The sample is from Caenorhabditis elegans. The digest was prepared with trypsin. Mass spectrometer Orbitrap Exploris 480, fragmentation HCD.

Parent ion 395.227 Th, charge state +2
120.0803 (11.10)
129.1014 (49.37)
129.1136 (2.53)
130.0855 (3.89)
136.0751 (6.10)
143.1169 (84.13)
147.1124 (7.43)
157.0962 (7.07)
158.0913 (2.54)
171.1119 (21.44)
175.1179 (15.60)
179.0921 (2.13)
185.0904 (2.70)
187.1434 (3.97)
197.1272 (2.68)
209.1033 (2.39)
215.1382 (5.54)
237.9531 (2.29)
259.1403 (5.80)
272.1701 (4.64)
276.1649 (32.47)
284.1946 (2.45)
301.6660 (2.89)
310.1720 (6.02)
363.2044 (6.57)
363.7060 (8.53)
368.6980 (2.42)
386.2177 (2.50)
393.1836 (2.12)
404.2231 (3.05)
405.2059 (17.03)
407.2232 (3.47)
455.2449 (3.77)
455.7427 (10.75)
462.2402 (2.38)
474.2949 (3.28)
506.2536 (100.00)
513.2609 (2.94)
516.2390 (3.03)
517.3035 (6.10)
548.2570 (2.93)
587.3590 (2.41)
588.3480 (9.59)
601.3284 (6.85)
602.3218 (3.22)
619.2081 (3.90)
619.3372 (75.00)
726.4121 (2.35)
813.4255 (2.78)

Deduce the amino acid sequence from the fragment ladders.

Precursor m/z = 395.227, charge = 2+, neutral mass = 788.439 Da.

y ladder as read from the C-terminus, with water plus a proton (19.018) as the base:
y1 175.1179: +156.1001 = R
y2 276.1649: +101.0470 = T
y3 405.2059: +129.0410 = E
y4 506.2536: +101.0477 = T
y5 619.3372: +113.0836 = L/I
How far from the last y ion to MH+? 170.11 = a gap consistent with A + V, or G + L/I

b ladder from the N-terminus, baseline proton = 1.007:
b2 171.1119: +170.1046 = a gap consistent with A + V, or G + L/I
b3 284.1946: +113.0827 = L/I

Sequence with mass gaps: [170.1046]LTETR. Any L could be I.

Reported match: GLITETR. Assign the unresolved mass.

170.1046 Da is GL, whose residues add up to 170.106.
Total: 788.439 Da calculated, 788.439 Da from the precursor.

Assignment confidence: 98%
Peaks accounted for:
* 175.12 = y(1)
* 276.16 = y(2)
* 405.21 = y(3)
* 506.25 = y(4)
* 619.34 = y(5)
* 310.17 = y(5)²⁺
* 171.11 = b(2)
* 284.19 = b(3)
* 158.09 = y(1)-NH3
* 259.14 = y(2)-NH3
* 601.33 = y(5)-H2O
* 143.12 = a(2)
* 386.22 = precursor-H2O²⁺
* 187.14 = internal IT-CO
* 197.13 = internal IT-H2O
* 215.14 = internal IT
* 129.11 = immonium R